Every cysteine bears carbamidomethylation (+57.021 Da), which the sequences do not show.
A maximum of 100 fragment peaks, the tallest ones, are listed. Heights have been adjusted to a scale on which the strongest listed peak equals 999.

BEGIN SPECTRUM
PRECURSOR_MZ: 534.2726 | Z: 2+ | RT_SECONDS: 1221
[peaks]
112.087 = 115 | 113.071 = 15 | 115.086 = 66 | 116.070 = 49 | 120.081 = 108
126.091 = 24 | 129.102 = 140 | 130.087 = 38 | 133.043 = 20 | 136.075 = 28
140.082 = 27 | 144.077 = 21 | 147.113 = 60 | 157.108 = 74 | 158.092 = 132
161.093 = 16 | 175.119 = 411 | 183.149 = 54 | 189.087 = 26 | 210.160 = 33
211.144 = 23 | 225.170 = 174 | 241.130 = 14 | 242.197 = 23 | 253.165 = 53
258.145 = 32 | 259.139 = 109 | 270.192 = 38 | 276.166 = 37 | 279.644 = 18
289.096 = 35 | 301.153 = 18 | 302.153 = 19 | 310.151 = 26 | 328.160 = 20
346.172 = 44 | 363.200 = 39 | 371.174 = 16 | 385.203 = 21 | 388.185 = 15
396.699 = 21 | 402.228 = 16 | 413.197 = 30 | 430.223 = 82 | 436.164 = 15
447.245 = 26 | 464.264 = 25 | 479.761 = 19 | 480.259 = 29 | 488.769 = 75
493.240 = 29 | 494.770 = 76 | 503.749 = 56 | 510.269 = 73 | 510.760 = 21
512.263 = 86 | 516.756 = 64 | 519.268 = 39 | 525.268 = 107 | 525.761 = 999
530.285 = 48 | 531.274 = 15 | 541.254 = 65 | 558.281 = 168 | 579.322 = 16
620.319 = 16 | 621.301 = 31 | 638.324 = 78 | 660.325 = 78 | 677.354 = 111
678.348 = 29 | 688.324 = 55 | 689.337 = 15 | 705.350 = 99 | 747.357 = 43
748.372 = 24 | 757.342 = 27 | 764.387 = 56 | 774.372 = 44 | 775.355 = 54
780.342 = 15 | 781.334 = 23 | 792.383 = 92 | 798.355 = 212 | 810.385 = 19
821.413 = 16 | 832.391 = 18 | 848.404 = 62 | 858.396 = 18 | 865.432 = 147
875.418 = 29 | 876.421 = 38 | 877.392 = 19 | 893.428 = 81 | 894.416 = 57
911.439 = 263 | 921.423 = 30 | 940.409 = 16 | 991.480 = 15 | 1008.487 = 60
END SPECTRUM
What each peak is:
175.119	y1+
276.166	y2+
363.200	y3+
510.269	y4+
638.324	y5+
798.355	y6+
911.439	y7+
270.192	b2+
430.223	b3+
558.281	b4+
279.644	b4++
705.350	b5+
792.383	b6+
893.428	b7+
157.108	y1-H2O+
158.092	y1-NH3+
259.139	y2-NH3+
346.172	y3-NH3+
493.240	y4-NH3+
620.319	y5-H2O+
621.301	y5-NH3+
780.342	y6-H2O+
781.334	y6-NH3+
894.416	y7-NH3+
253.165	b2-NH3+
413.197	b3-NH3+
541.254	b4-NH3+
688.324	b5-NH3+
774.372	b6-H2O+
775.355	b6-NH3+
388.185	b6-NH3++
875.418	b7-H2O+
242.197	a2+
402.228	a3+
530.285	a4+
677.354	a5+
764.387	a6+
865.432	a7+
525.268	prec-H2O++
525.761	prec-NH3++
161.093	int(ST-CO)
189.087	int(ST)
289.096	int(CQ)
436.164	int(CQF)
112.087	imm. R-NH3
120.081	imm. F
133.043	imm. C(cam)
Plausible peptides:
* RLCQFSTR, probability 99%
Modified residues: only the fixed ones | Monoisotopic mass: 1066.5342 Da | Bond coverage: 7 of 7

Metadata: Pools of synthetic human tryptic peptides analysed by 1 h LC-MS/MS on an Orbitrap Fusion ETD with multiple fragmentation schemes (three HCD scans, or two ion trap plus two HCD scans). Sample conditions: run type: standard. Spectra were acquired by HCD fragmentation. No biological sample was used; the peptides were synthesised.